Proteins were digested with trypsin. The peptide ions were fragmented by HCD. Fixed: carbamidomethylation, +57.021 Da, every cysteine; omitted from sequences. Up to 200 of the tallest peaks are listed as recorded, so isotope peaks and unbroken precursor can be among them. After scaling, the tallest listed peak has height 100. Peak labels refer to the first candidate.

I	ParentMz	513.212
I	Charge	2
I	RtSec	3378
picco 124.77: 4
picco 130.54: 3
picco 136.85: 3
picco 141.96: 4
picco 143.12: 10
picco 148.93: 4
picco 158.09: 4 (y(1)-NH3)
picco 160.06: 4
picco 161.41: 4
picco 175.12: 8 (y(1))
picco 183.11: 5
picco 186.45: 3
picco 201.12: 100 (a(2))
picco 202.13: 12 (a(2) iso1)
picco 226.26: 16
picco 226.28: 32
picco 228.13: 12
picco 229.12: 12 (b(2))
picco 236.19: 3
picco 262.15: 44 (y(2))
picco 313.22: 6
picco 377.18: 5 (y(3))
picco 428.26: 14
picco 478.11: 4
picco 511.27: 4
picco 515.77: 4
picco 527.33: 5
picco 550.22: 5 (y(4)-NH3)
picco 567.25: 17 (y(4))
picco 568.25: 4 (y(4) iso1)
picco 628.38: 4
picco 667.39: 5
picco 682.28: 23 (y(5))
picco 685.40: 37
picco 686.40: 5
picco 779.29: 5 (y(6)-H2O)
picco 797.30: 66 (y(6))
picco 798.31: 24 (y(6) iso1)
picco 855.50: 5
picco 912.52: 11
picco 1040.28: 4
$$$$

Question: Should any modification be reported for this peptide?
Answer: Yes, as follows: oxidation to kynurenine on W5.

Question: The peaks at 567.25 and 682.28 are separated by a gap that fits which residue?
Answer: Measured gap 115.03 versus residue mass 115.03: a match to aspartate (D).

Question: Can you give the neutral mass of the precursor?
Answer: The expression (m/z − 1.00728) × 2 evaluates to 1024.409 Da.

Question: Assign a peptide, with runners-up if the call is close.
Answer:
* DLDDW(+3.99)DSR | 0.90

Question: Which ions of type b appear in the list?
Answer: b2.